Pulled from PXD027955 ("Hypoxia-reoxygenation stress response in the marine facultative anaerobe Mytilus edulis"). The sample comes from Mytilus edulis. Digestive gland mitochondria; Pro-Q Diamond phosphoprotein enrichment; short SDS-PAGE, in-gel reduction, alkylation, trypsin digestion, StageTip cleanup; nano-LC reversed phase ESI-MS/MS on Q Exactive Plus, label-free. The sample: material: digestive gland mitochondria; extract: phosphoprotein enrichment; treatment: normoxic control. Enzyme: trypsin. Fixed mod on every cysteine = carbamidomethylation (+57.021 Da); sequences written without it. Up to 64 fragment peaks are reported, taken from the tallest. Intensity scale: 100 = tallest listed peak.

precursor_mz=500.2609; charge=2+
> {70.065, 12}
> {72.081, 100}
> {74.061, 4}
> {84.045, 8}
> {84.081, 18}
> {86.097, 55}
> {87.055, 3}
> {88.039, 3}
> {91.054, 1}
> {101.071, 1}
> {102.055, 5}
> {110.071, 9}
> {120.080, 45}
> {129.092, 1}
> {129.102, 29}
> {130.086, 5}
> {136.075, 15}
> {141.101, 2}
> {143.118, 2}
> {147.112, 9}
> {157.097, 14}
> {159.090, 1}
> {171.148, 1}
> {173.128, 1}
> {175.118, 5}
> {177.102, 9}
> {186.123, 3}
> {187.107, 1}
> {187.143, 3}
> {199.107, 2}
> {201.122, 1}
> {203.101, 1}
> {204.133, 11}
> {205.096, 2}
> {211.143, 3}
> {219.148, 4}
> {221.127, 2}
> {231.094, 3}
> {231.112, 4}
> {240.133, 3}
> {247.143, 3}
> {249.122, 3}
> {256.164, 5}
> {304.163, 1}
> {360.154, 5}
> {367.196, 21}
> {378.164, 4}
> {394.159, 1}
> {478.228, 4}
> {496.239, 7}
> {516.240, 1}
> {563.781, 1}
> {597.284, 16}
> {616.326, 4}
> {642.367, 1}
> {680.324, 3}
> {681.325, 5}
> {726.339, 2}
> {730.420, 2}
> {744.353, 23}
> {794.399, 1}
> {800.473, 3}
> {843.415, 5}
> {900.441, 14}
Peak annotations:
147.112 → y1
204.133 → y2
367.196 → y3
496.239 → y4
597.284 → y5
744.353 → y6
843.415 → y7
900.441 → y8
157.097 → b2
256.164 → b3
130.086 → y1-NH3
186.123 → y2-H2O
187.107 → y2-NH3
478.228 → y4-H2O
726.339 → y6-H2O
129.102 → a2
203.101 → int(TE-CO)
219.148 → int(VF-CO)
221.127 → int(FT-CO)
231.094 → int(TE)
231.112 → int(FT-H2O)
247.143 → int(VF)
249.122 → int(FT)
304.163 → int(GVF)
360.154 → int(FTE-H2O)
378.164 → int(FTE)
394.159 → int(TEY)
72.081 → imm V
74.061 → imm T
84.045 → imm E-H2O
84.081 → imm K-NH3
102.055 → imm E
120.080 → imm F
136.075 → imm Y
Leading candidate: VGVFTEYGK (confidence 0.99)
Modifications: none
Mass error: -0.0 ppm
Bond coverage: 8 of 8
Measured neutral mass: 998.507 Da